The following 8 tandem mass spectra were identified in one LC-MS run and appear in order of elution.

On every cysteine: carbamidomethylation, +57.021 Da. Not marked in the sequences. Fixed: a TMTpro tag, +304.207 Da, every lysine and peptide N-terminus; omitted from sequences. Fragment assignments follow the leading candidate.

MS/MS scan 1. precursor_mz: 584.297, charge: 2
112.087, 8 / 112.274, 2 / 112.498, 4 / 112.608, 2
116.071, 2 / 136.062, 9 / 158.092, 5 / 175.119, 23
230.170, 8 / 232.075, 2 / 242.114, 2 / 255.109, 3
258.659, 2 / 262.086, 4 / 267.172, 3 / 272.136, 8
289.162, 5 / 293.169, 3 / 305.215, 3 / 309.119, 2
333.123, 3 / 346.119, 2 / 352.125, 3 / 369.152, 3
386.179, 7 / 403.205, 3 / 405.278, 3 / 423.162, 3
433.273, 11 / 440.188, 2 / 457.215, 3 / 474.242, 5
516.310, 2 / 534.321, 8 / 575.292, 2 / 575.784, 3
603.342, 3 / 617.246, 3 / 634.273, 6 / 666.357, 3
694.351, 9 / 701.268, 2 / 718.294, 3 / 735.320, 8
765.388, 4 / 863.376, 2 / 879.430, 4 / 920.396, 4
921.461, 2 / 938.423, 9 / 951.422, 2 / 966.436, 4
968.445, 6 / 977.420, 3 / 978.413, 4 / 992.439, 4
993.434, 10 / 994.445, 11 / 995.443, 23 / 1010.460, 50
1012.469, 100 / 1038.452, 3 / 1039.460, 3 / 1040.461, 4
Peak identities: imm(R-NH3) (112.087), y1-NH3 (158.092), y1 (175.119), y2-NH3 (272.136), y2 (289.162), intact tag (305.215), int(TCA) (333.123), int(CAN) (346.119), y3-NH3 (386.179), y3 (403.205), a1 (405.278), b1 (433.273), y4-NH3 (457.215), y4 (474.242), b2-H2O (516.310), b2 (534.321), parent-H2O++ (575.292), parent-NH3++ (575.784), y5-NH3 (617.246), y5 (634.273), a3 (666.357), b3 (694.351), y6-NH3 (718.294), y6 (735.320), b4 (765.388), b5 (879.430)
Candidates:
  QTCANNR | 0.99
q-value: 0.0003
Taxon: Homo sapiens

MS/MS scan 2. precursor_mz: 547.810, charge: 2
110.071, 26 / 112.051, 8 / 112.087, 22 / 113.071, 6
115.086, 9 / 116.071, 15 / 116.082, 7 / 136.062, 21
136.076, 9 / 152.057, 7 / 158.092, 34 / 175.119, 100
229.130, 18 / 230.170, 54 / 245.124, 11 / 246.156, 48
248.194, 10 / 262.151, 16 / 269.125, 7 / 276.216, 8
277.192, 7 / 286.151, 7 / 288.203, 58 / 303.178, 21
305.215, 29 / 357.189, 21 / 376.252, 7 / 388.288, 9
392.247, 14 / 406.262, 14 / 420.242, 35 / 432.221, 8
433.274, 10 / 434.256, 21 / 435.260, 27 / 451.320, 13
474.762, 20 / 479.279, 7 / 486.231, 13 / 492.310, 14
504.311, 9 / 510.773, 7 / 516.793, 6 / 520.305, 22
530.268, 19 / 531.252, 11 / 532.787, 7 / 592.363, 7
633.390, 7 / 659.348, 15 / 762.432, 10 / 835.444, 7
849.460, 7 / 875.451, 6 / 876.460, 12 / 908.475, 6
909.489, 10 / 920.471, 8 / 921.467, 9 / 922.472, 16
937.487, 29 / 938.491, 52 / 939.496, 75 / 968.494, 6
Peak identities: imm(R-NH3) (112.087), y1-NH3 (158.092), y1 (175.119), y2-NH3 (229.130), y2 (246.156), intact tag (305.215), y3-H2O (357.189), b1 (392.247), b2 (479.279), y4-NH3 (486.231), b3 (592.363), b5 (849.460)
Candidates:
  SSLQEAR | 0.95
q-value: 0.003
Taxon: Homo sapiens

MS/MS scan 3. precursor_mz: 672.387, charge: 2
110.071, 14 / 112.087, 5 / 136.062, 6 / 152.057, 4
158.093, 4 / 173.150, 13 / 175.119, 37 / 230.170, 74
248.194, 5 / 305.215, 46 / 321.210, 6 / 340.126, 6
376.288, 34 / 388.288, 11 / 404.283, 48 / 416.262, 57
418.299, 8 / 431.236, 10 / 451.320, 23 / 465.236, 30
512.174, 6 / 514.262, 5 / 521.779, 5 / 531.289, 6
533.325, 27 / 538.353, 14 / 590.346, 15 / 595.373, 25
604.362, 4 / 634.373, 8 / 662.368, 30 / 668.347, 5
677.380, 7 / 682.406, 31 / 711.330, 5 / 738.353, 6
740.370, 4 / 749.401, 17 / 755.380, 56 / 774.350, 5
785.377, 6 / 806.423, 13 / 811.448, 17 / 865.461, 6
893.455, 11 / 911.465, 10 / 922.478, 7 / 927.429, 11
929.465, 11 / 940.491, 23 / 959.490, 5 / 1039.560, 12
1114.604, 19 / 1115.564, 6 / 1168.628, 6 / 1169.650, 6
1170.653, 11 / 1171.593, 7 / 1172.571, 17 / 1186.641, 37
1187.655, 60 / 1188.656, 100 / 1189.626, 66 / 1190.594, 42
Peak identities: intact tag (305.215), a1 (376.288), b1 (404.283), y1 (451.320), b2 (533.325), y2 (538.353), y3 (595.373), a3 (634.373), b3 (662.368), y4 (682.406), b4 (749.401), b5 (806.423), y5 (811.448), a6 (865.461), b6 (893.455), y6-H2O (922.478), y6 (940.491)
Candidates:
  VEESGSK | 0.99
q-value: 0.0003
Taxon: Homo sapiens

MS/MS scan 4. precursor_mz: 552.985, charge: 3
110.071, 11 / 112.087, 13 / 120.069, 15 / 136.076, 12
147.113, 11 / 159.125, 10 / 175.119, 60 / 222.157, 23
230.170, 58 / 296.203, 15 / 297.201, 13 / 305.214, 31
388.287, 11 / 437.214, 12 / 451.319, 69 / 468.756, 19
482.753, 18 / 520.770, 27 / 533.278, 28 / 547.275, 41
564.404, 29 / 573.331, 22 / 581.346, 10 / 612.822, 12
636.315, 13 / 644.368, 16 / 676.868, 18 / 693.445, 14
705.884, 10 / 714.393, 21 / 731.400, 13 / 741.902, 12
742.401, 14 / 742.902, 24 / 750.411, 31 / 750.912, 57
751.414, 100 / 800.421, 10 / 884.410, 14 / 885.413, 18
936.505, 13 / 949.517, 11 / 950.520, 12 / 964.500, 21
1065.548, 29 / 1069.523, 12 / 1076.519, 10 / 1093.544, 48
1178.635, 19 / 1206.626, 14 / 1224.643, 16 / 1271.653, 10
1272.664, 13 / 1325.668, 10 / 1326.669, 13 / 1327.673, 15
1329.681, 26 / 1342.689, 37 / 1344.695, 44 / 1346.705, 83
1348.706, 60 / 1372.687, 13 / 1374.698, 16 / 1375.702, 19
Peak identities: imm(R-NH3) (112.087), intact tag (305.214), y1 (451.319), b6++ (482.753), b7++ (547.275), y2 (564.404), b2-NH3 (573.331), b3-NH3 (644.368), y3 (693.445), b4-NH3 (731.400), a6 (936.505), b6 (964.500), a7 (1065.548), b7-NH3 (1076.519), b7 (1093.544), a8 (1178.635), b8 (1206.626)
Candidates:
  REASSEELK | 0.85
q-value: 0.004
Taxon: Homo sapiens

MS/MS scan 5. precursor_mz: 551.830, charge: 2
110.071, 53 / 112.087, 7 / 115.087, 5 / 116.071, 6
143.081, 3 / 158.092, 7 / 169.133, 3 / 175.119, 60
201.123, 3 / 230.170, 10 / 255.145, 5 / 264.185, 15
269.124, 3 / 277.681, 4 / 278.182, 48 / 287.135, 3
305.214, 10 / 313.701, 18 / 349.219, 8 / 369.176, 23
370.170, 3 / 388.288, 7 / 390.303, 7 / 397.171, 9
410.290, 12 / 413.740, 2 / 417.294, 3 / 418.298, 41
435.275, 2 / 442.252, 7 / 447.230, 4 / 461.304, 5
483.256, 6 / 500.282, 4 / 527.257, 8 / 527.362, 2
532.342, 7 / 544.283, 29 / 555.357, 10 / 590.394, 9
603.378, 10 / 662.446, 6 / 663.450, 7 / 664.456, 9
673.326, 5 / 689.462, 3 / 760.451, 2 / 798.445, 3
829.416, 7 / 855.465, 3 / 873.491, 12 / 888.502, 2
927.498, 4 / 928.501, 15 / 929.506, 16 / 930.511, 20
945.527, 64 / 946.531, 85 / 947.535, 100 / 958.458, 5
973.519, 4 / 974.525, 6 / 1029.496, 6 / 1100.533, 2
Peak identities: imm(R-NH3) (112.087), y1-NH3 (158.092), y1 (175.119), y2-NH3 (287.135), intact tag (305.214), b2 (461.304), y4-NH3 (483.256), y4 (500.282), b3 (532.342), b4 (603.378)
Candidates:
  GVAAPVER | 0.90
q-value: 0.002
Taxon: Homo sapiens

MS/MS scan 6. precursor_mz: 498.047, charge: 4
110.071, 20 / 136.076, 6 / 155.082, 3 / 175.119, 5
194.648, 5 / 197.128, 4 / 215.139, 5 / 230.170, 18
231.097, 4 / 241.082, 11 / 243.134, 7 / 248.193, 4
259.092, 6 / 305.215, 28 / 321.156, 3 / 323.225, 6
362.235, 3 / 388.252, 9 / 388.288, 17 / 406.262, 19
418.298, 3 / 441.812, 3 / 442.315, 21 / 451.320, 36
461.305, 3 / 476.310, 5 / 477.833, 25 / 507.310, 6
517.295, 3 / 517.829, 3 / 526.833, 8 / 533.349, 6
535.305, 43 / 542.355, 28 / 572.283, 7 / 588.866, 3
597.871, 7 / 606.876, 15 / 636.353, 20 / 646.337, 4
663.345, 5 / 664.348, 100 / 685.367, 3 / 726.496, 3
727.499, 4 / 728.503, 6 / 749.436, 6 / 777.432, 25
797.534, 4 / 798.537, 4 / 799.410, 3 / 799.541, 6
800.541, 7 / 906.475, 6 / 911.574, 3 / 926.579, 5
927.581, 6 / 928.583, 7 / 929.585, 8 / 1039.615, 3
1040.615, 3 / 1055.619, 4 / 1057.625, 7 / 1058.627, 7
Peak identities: int(EL-CO) (215.139), int(EE-CO) (231.097), int(EE-H2O) (241.082), int(EL) (243.134), int(EE) (259.092), intact tag (305.215), b1 (406.262), y2++ (442.315), y1 (451.320), y3++ (477.833), a2 (507.310), b2-H2O (517.295), y4-H2O++ (533.349), b2 (535.305), y4++ (542.355), y5-H2O++ (597.871), y5++ (606.876), a3 (636.353), b3-H2O (646.337), b3 (664.348), a4 (749.436), b4 (777.432), b5 (906.475)
Candidates:
  TEELEEAKK | 0.99
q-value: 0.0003

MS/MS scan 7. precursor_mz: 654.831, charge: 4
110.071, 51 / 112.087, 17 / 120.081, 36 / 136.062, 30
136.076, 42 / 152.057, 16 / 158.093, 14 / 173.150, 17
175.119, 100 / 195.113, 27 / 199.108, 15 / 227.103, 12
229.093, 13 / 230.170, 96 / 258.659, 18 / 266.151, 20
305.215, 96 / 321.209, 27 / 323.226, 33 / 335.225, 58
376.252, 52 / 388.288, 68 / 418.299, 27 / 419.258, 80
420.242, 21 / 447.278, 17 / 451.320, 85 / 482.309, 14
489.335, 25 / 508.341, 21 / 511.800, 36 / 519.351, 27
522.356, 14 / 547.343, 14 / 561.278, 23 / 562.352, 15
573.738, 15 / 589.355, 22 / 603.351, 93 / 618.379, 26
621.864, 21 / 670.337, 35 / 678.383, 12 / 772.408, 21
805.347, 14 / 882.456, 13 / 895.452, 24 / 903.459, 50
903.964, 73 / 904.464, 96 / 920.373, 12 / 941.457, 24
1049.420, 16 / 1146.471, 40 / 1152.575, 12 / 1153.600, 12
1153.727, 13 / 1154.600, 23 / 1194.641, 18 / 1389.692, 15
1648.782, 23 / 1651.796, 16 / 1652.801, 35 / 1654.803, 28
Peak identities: imm(R-NH3) (112.087), y1-NH3 (158.093), y1 (175.119), intact tag (305.215), b2 (419.258), y4 (561.278), y9++ (573.738), b6++ (603.351), y6 (805.347), y7 (920.373), y8 (1049.420), y9 (1146.471)
Candidates:
  GGPPCKPPAPEDEDEAWR | 0.90
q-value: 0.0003
Taxon: Homo sapiens

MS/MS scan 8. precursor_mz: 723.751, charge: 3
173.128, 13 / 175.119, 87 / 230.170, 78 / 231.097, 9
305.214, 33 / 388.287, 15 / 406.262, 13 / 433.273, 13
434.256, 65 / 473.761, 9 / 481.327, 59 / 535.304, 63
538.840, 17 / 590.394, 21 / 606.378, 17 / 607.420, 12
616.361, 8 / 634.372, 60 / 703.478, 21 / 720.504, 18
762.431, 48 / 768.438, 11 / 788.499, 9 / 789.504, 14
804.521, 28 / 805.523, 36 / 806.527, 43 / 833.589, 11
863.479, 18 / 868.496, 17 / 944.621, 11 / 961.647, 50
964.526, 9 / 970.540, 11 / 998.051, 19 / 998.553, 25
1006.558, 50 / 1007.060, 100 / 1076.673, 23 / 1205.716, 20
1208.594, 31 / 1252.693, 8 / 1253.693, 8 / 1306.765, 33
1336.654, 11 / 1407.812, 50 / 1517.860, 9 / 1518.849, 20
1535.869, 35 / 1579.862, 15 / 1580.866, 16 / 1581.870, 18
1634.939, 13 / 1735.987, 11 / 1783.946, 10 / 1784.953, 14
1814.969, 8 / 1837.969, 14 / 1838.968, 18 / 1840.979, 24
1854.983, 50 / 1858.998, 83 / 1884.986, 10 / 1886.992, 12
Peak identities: y1 (175.119), int(TE) (231.097), intact tag (305.214), a1 (406.262), b1 (434.256), y5++ (481.327), b2 (535.304), y6++ (538.840), y2-NH3 (590.394), a3 (606.378), y2 (607.420), b3-H2O (616.361), b3 (634.372), y3-NH3 (703.478), y3 (720.504), b4 (762.431), y10++ (768.438), y4 (833.589), b5 (863.479), y12++ (868.496), y5-NH3 (944.621), y5 (961.647), b6 (964.526), y6 (1076.673), y7 (1205.716), b8 (1208.594), y8 (1306.765), b9 (1336.654), y9 (1407.812), y10-H2O (1517.860), y10-NH3 (1518.849), y10 (1535.869), y11 (1634.939), y12 (1735.987)
Candidates:
  ETVQTTEDQILKR | 0.99
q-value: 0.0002
Taxon: Homo sapiens

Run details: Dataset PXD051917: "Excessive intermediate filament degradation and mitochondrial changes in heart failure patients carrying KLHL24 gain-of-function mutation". The analysed material came from Homo sapiens. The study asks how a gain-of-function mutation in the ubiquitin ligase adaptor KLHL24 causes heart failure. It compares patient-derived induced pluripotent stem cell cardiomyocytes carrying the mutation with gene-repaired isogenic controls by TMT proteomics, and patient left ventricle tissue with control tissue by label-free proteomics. The peptides come from proteins digested with trypsin. MS/MS on Orbitrap Exploris 480, fragmentation by HCD.